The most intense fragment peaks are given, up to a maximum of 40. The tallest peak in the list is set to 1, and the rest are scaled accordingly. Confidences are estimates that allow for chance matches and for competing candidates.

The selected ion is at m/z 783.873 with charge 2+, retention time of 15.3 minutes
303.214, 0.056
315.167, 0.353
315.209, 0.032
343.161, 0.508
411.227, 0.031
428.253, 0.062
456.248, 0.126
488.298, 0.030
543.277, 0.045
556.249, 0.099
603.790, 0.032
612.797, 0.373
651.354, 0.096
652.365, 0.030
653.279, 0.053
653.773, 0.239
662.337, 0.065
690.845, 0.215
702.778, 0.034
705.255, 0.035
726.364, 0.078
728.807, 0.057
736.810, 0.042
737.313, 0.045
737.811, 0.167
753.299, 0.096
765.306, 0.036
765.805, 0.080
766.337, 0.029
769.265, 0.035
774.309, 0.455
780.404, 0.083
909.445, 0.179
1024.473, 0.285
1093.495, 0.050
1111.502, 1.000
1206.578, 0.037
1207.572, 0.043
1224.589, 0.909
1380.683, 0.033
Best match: DAGVLSDEEYNAKR
Conf.: 99%
Molecular formula: C65H103N19O26; Intensity explained: 76%; Bonds covered: 11 of 13; Protein: Antifreeze protein (MXAN_5582, Q1D0V2); Position in protein: 329-342; Taxon: Myxococcus xanthus; Neutral mass: 1565.731 Da; Order taken from the database: N11-A12, K13-R14
Peak identities:
1111.50  y9
1224.59  y10
343.16  b4
612.80  y10(2+)
315.17  a4
1024.47  y8
690.85  y12(2+)
909.45  y7
456.25  b5
556.25  y9(2+)
651.35  y5
780.40  y6
726.36  y13(2+)
662.34  y11(2+)
428.25  a5
303.21  y2
1093.50  y9-H2O
543.28  b6
1207.57  y10-NH3
1206.58  y10-H2O
1380.68  y12
603.79  y10-H2O(2+)
488.30  y4

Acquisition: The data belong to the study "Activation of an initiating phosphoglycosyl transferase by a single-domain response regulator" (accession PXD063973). Species sampled: Myxococcus xanthus DK 1622. Sample details: strain: DK1622 background; material: cells. Enzyme used for proteolysis: trypsin. The measurements used Orbitrap Exploris 480 as the mass spectrometer and HCD for fragmentation.